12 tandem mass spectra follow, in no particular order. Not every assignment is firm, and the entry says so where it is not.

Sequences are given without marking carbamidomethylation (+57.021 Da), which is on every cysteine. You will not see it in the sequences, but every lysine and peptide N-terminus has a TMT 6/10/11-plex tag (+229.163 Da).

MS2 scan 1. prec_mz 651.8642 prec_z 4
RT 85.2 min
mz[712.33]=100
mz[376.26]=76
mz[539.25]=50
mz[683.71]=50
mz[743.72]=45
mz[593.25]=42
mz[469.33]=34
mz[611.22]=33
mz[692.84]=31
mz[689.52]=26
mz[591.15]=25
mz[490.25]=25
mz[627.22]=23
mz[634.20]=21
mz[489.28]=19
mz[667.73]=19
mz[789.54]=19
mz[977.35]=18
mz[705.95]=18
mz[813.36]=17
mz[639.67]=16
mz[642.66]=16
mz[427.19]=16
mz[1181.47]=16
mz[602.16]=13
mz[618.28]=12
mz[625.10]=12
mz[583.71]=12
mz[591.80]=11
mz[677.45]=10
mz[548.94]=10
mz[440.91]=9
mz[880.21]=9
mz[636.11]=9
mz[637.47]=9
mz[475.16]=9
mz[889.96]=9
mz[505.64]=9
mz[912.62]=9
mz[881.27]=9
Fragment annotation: 376.26 -> y1; 489.28 -> y2; 591.15 -> y8(2+); 618.28 -> y3; 712.33 -> b9(2+); 789.54 -> b11(2+); 813.36 -> y10(2+); 912.62 -> b13(2+); 1181.47 -> y8
Suggested sequence: VFAFDAVSKPGMDYELK
Assignment confidence: high, 98%
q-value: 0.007; Taxon: Mus musculus; Residues whose order the peaks leave open: V1-V7, S8-K9, P10-G11, M12-D13

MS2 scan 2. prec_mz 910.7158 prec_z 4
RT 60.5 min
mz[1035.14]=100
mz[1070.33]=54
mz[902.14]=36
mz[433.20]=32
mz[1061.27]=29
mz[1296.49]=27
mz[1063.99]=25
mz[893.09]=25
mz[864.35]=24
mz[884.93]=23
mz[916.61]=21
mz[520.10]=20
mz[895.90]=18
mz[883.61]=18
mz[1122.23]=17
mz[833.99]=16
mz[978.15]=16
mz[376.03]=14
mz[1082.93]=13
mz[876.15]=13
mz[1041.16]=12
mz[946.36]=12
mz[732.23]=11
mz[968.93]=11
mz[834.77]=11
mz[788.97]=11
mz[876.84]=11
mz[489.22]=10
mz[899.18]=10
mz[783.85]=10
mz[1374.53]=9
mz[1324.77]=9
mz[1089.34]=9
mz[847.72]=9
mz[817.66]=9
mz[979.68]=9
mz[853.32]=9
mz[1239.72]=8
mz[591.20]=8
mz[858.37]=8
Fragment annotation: 376.03 -> y1; 433.20 -> y2; 520.10 -> y3; 591.20 -> y4; 732.23 -> y6-NH3; 833.99 -> b13(2+); 853.32 -> y16(2+); 893.09 -> y8; 902.14 -> y25-H2O(3+); 1061.27 -> b18(2+); 1239.72 -> b21(2+); 1324.77 -> b23(2+); 1374.53 -> b24(2+)
Suggested sequence: AGDSEQTLQNHQQPNGGEPFLIGVSGGTASGK
Assignment confidence: fairly high, 90%
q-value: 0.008; Taxon: Mus musculus; Residues whose order the peaks leave open: A1-Q13, P14-G16, G17-E18, P19-L21, I22-G23, S25-T28

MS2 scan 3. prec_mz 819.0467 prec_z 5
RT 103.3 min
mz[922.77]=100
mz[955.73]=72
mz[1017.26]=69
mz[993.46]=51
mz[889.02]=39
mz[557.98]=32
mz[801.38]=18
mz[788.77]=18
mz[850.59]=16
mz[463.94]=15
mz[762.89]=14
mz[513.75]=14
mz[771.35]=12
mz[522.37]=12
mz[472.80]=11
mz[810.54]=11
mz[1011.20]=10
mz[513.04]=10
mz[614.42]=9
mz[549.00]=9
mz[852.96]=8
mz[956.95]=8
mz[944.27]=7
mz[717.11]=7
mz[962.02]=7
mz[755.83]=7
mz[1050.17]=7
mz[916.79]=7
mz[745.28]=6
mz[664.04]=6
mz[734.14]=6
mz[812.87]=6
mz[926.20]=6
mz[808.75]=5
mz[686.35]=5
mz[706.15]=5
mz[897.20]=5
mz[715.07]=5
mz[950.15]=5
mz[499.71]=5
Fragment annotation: none
Suggested sequence: not identified

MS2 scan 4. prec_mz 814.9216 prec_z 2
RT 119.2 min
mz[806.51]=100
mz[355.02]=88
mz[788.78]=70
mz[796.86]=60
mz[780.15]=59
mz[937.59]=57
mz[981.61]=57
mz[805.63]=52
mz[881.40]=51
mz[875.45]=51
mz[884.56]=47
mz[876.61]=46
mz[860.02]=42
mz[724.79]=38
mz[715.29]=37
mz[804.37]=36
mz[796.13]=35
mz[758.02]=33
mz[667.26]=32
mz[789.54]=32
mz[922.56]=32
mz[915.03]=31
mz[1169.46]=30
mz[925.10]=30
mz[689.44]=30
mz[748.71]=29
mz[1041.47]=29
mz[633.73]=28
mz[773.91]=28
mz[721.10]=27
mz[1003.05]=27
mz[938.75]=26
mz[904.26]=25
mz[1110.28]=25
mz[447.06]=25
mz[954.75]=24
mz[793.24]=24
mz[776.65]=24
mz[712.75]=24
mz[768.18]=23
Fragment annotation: none
Suggested sequence: no peptide assigned

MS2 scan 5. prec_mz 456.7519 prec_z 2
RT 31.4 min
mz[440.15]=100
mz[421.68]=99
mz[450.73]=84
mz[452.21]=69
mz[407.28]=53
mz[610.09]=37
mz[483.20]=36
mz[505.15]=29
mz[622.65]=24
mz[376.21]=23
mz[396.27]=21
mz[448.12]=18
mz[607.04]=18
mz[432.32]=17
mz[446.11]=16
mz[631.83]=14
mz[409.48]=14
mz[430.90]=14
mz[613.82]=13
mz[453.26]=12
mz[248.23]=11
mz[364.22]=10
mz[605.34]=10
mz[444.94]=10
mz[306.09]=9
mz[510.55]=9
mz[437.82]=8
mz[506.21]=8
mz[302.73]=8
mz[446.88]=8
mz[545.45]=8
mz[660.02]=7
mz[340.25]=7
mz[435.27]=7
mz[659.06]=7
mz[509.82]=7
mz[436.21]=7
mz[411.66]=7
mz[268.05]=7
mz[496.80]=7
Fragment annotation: none
Suggested sequence: no reliable match

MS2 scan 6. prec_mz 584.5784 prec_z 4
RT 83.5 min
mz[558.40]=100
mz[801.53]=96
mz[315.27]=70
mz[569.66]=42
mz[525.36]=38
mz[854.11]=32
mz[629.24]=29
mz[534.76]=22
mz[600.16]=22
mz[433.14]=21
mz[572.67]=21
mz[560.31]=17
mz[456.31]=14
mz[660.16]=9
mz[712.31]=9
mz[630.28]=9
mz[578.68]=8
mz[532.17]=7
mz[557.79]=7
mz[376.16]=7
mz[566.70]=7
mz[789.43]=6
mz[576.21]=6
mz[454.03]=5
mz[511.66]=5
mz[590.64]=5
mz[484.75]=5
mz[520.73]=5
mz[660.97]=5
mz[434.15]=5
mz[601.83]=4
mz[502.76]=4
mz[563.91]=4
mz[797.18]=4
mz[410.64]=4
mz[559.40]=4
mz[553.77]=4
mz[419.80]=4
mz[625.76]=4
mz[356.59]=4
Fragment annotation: none
Suggested sequence: unassigned

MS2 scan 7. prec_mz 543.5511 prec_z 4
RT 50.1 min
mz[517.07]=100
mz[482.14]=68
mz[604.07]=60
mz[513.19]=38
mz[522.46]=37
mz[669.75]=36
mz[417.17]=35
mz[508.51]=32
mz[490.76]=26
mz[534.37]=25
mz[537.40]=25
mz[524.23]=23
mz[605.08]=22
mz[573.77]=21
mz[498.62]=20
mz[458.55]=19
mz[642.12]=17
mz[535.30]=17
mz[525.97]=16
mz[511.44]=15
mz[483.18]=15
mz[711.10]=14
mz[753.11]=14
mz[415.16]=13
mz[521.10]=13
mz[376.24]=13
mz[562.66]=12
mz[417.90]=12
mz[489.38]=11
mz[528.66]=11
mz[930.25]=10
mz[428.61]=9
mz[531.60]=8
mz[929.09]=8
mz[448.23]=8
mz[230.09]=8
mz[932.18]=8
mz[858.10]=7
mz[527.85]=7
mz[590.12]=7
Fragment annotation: 376.24 -> y1; 417.17 -> y5(2+); 490.76 -> y11(3+); 513.19 -> b8(2+); 524.23 -> y7(2+); 562.66 -> b9(2+); 573.77 -> y8(2+); 669.75 -> b11(2+)
Suggested sequence: QDSAAGEHVVDLSTRK
Assignment confidence: fairly high, 85%
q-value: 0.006; Taxon: Mus musculus; Residues whose order the peaks leave open: Q1-A5, G6-H8, V10-D11, L12-R15

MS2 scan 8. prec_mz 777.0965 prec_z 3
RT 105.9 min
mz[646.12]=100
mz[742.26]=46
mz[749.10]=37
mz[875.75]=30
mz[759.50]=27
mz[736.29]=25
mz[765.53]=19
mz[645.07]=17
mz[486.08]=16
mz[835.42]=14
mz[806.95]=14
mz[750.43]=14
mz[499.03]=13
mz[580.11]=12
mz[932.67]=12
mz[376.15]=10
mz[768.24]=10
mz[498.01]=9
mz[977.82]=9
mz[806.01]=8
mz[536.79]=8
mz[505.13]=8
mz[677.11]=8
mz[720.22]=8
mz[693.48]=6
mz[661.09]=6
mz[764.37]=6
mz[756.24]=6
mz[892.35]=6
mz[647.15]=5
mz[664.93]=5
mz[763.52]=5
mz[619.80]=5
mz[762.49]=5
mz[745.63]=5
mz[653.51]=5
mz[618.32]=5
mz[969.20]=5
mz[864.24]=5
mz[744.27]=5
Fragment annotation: none
Suggested sequence: unidentified

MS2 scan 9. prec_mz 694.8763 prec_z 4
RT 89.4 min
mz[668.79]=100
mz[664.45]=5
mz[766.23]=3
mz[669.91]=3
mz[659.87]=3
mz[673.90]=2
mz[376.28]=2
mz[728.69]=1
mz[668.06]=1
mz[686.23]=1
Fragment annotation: none
Suggested sequence: not identified

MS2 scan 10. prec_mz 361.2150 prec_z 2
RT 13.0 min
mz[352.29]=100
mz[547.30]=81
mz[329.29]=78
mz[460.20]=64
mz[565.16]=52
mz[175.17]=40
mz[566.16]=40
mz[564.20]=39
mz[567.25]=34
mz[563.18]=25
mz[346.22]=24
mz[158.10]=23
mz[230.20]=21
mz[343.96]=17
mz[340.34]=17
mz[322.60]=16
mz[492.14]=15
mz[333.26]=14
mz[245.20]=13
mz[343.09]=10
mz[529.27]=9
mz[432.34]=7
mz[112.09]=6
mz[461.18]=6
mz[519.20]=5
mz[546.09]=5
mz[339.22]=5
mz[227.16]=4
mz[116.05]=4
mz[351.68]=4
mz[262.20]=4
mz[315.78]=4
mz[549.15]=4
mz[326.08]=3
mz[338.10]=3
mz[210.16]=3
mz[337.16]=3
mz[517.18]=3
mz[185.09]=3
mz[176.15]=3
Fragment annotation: none
Suggested sequence: no confident match

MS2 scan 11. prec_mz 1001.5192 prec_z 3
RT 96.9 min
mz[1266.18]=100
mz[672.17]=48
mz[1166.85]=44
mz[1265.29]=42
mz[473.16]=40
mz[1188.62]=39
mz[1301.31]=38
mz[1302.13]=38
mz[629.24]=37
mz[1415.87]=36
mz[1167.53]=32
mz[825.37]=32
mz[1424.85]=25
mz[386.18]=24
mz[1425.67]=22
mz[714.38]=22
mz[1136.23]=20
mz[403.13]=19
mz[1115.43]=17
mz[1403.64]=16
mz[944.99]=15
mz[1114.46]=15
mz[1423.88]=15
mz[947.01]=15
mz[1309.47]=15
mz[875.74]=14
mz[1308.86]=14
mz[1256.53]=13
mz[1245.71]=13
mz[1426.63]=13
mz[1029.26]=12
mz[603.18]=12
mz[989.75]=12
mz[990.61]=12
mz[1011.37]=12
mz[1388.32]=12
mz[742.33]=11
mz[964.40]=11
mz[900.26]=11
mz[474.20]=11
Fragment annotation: none
Suggested sequence: unknown

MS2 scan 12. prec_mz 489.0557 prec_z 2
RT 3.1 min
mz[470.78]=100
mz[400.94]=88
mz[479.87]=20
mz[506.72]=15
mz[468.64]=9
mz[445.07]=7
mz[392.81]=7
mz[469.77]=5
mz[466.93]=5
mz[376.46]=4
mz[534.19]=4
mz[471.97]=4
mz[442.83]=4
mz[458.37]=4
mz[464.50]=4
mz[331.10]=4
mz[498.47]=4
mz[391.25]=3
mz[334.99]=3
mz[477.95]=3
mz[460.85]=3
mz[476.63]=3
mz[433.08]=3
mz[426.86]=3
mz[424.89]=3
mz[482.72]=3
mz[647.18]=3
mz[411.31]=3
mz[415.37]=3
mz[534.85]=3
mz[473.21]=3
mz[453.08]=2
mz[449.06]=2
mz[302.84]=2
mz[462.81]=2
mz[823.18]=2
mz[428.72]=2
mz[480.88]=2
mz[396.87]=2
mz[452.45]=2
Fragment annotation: none
Suggested sequence: no confident match

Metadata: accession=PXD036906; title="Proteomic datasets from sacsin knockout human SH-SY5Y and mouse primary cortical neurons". Source organism: Mus musculus. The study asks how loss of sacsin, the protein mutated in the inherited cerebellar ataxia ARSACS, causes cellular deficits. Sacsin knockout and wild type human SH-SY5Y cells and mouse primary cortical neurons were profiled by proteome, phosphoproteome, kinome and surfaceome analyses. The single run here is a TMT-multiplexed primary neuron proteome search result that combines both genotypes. Proteins were subjected to digestion with trypsin. Peptide fragmentation: CID. Fragment m/z values are accurate only to about 0.5.